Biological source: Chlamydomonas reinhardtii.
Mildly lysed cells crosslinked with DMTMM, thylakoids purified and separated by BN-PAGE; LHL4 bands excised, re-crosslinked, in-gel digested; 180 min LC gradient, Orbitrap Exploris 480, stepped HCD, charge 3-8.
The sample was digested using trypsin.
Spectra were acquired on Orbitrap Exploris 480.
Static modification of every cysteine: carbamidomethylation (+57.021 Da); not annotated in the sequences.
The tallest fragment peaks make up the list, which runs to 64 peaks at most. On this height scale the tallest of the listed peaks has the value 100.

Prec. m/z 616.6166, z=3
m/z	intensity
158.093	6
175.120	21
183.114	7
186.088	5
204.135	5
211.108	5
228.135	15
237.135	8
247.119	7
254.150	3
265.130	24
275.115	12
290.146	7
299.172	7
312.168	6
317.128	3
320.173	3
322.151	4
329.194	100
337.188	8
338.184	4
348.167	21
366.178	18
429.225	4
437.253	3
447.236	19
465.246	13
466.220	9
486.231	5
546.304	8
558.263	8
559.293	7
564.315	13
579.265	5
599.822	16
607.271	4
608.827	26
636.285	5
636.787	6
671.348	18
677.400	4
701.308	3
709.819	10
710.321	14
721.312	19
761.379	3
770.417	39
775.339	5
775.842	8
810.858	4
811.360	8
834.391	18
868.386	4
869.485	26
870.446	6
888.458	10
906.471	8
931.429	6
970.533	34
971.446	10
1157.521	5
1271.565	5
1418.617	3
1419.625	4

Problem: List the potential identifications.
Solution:
1. INAMFNGEHINSTEDR, probability 99%

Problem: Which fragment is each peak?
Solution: 175.120: y1; 721.312: y6; 834.391: y7; 228.135: b2; 710.321: y12++ isotope; 709.819: y12++; 811.360: y14++ isotope; 775.842: y13++ isotope; 290.146: y2; 299.172: b3; 636.787: y11++ isotope; 158.093: y1-NH3; 1271.565: y11; 579.265: y10++; 775.339: y13++; 211.108: b2-NH3; 636.285: y11++; 1157.521: y10; 486.231: y8++; 810.858: y14++; 607.271: y5; 701.308: y12-NH3++; 317.128: internal NAM

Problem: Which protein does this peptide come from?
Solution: Glucose-6-phosphate isomerase (CHLRE_03g175400v5, A8IE23), residues 146 to 161.

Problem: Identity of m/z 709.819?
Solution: m/z 709.819 is due to y12++, that is, the last 12 residues (FNGEHINSTEDR), charge 2+.